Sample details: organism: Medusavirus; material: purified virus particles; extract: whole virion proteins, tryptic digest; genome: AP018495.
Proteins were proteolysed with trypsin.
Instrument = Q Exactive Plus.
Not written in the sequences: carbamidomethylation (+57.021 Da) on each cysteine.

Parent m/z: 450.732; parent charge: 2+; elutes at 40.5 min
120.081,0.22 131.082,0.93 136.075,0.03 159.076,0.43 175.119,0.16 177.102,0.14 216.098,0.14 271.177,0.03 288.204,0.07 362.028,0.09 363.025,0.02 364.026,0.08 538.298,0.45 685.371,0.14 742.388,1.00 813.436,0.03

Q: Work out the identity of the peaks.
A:
742.39,y6
131.08,a2
538.30,y4
159.08,b2
120.08,imm F
175.12,y1
685.37,y5
216.10,b3
288.20,y2
271.18,y2-NH3
136.08,imm Y

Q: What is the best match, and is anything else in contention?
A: SAGFSYLR
Chance of being right: 0.99

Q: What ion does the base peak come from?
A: m/z 742.388 = y6; the last 6 residues (GFSYLR), charge 1+.

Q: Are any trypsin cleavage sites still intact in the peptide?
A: No.

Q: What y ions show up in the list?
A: y1, y2, y4, y5 and y6.

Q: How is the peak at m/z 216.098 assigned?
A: The ion b3 accounts for m/z 216.098: the first 3 residues (SAG), charge 1+.